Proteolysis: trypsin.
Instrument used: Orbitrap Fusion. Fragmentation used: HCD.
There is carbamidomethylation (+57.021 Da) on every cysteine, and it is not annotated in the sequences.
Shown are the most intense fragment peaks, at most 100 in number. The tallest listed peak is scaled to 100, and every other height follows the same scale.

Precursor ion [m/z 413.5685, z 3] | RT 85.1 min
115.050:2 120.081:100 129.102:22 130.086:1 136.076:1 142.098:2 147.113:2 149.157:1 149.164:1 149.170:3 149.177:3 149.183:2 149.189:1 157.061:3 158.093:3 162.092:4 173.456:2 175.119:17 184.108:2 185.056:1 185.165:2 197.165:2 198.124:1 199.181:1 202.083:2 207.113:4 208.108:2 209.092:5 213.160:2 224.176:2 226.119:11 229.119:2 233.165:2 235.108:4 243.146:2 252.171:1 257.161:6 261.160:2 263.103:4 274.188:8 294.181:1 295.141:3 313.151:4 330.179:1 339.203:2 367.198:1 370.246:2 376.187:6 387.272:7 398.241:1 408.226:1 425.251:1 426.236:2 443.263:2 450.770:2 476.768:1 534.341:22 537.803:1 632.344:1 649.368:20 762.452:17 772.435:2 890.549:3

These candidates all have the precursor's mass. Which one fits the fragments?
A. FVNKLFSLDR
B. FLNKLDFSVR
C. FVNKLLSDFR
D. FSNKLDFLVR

Answer: D, FSNKLDFLVR.

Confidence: secure
Assigned peaks:
120.08	imm. F
158.09	y1-NH3
175.12	y1
185.17	LV-CO internal
202.08	SN internal
207.11	a2
213.16	LV internal
229.12	LD internal
233.17	FL-CO internal
235.11	b2
243.15	NK internal
257.16	y2-NH3
261.16	FL internal
263.10	DF internal
274.19	y2
330.18	SNK internal
370.25	y3-NH3
376.19	LDF internal
387.27	y3
443.26	SNKL internal
534.34	y4
537.80	y9-NH3++
632.34	y5-NH3
649.37	y5
762.45	y6
890.55	y7